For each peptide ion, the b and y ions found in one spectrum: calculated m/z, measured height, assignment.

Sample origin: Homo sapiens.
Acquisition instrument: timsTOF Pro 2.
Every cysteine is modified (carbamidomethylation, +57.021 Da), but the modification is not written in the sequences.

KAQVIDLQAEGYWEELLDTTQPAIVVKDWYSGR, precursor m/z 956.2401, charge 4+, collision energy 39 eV
200.139;33 b2
232.140;24 y2
427.266;30 b4
456.222;41 y7^2
540.350;13 b5
555.291;38 y9^2
655.377;45 b6
658.846;7 b12^2
668.315;62 y5
695.878;18 y12^2
751.886;40 b13^2
768.461;61 b7
783.342;53 y6
860.954;42 y15^2
896.520;26 b8
911.437;34 y7
967.557;21 b9
1010.505;28 y8
1096.600;26 b10
1109.574;19 y9
1153.621;27 b11
1222.658;46 y10
1253.634;30 y21^2
1293.695;48 y11
1316.684;64 b12
1390.748;100 y12
1502.764;39 b13
1518.806;32 y13
1619.854;32 y14
1631.806;16 b14
1720.902;8 y15
1835.929;27 y16
1949.013;27 y17

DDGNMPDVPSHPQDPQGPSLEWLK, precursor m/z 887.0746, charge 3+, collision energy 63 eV
231.061;43 b2
260.197;24 y2
288.083;35 b3
402.126;100 b4
446.276;21 y3
465.258;25 y8^2
533.166;39 b5
575.319;33 y4
577.814;26 y10^2
583.233;20 b11^2
630.219;27 b6
635.327;15 y11^2
688.403;22 y5
745.246;48 b7
775.435;29 y6
844.314;20 b8
859.928;27 y15^2
872.488;27 y7
908.455;92 y16^2
929.509;39 y8
957.989;31 y17^2
1015.503;30 y18^2
1057.568;9 y9
1064.029;58 y19^2
1129.549;27 y20^2
1154.620;45 y10
1186.571;4 y21^2
1269.647;16 y11
1397.706;19 y12
1494.759;23 y13
1505.596;11 b14
1631.818;20 y14
1815.902;31 y16

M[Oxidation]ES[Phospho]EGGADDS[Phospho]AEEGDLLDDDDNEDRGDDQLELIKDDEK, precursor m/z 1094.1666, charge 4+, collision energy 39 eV
147.113;50 y1
276.155;98 y2
277.085;69 b2
391.182;60 y3
430.740;77 y7^2
444.084;38 b3
506.209;46 y4
551.803;97 y9^2
573.126;81 b4
630.148;56 b5
634.304;87 y5
687.169;11 b6
747.388;11 y6
758.206;60 b7
837.421;91 y14^2
860.472;64 y7
873.233;46 b8
894.934;69 y15^2
959.455;79 y16^2
988.260;64 b9
989.515;69 y8
1016.477;29 y17^2
1073.990;31 y18^2
1102.599;66 y9
1131.504;88 y19^2
1189.017;43 y20^2
1226.296;72 b11
1230.658;41 y10
1246.531;89 y21^2
1303.073;73 y22^2
1345.685;29 y11
1355.338;23 b12
1359.615;71 y23^2
1417.128;11 y24^2
1445.639;64 y25^2
1510.160;100 y26^2
1517.733;29 y13
1574.682;24 y27^2
1656.429;91 b15
1673.834;10 y14
1788.861;12 y15

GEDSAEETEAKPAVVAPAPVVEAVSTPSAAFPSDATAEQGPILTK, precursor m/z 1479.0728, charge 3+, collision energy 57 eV
147.113;73 y1
389.130;51 b4
460.167;44 b5
571.381;25 y5
589.210;8 b6
628.403;54 y6
714.372;67 y14^2
756.461;23 y7
787.907;73 y15^2
792.873;62 b16^2
885.504;38 y8
948.343;9 b9
950.986;75 y19^2
956.541;38 y9
1019.380;22 b10
1057.589;44 y10
1124.553;100 b23^2
1128.626;21 y11
1243.653;16 y12
1244.528;28 b12
1293.668;38 y26^2
1315.565;38 b13
1414.633;21 b14
1427.738;46 y14
1513.702;28 b15
1574.806;35 y15
1584.739;8 b16
1645.843;8 y16
1716.880;24 y17
1752.829;34 b18
1900.965;46 y19
1948.950;9 b20

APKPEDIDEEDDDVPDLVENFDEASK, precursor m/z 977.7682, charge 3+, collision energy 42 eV
147.113;63 y1
169.097;50 b2
234.145;68 y2
297.192;42 b3
305.182;16 y3
394.245;15 b4
433.716;24 b8^2
434.225;33 y4
470.206;10 y8^2
523.287;20 b5
549.251;33 y5
562.759;20 b10^2
576.283;22 y10^2
620.272;21 b11^2
638.314;32 b6
677.786;20 b12^2
682.322;21 y12^2
696.320;56 y6
735.299;26 b13^2
751.398;53 b7
789.370;11 y14^2
810.363;48 y7
866.425;49 b8
904.397;17 y16^2
939.405;100 y8
995.468;13 b9
1033.440;7 y18^2
1038.474;16 y9
1061.471;16 b19^2
1124.511;3 b10
1151.558;23 y10
1239.538;4 b11
1249.540;13 b22^2
1266.585;15 y11
1269.530;13 y22^2
1354.564;7 b12
1363.638;47 y12
1462.706;3 y13
1469.591;59 b13
1568.660;15 b14
1577.733;6 y14
1780.740;13 b16
1936.829;6 y17
1992.892;7 b18

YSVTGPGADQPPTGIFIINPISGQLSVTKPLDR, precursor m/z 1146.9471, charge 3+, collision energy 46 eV
175.119;99 y1
500.283;93 y4
628.378;64 y5
650.865;100 y12^2
729.425;78 y6
733.352;26 b8
755.933;63 y14^2
812.954;45 y15^2
828.494;95 y7
848.378;70 b9
915.526;66 y8
976.437;36 b10
1028.610;26 y9
1156.668;70 y10
1213.690;49 y11
1232.202;88 y23^2
1300.722;88 y12
1413.806;32 y13
1441.696;45 b15
1494.811;63 y29^2
1510.859;44 y14
1624.902;58 y15
1701.848;36 b17
1737.986;45 y16
1928.975;27 b19
1998.138;12 y18

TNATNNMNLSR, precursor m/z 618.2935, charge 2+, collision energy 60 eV
175.119;36 y1
216.098;47 b2
262.151;49 y2
489.278;26 y4
616.269;39 b6
620.318;14 y5
734.361;100 y6
848.404;78 y7
949.452;38 y8
1020.489;24 y9

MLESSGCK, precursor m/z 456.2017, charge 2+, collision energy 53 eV
245.132;28 b2
307.143;41 y2
364.165;30 y3
451.197;28 y4
538.229;100 y5
548.238;35 b5
667.272;29 y6
780.356;7 y7

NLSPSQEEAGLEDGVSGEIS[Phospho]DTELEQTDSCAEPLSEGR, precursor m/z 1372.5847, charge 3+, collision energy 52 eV
175.119;21 y1
232.140;52 y2
315.166;45 b3
361.183;9 y3
412.219;4 b4
448.215;18 y4
561.299;16 y5
627.310;19 b6
658.352;100 y6
725.317;41 y13^2
756.352;29 b7
787.394;21 y7
846.381;17 y15^2
858.432;51 y8
885.395;23 b8
956.432;32 b9
1013.453;15 b10
1018.462;28 y9
1105.494;23 y10
1126.537;13 b11
1220.521;29 y11
1223.502;18 y21^2
1255.580;12 b12
1295.529;18 y23^2
1321.569;36 y12
1370.607;14 b13
1427.629;7 b14
1449.627;23 y13
1526.697;17 b15
1578.670;33 y14
1580.661;17 y29^2
1613.729;3 b16
1670.750;11 b17
1691.754;8 y15
1799.793;3 b18
1820.797;14 y16
1912.877;3 b19

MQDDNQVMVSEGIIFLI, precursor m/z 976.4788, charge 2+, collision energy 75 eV
260.106;37 b2
490.160;100 b4
604.203;80 b5
732.262;58 b6
831.330;75 b7
891.519;68 y8
962.371;71 b8
1061.439;45 b9
1334.535;72 b12
1447.619;78 b13
1560.703;69 b14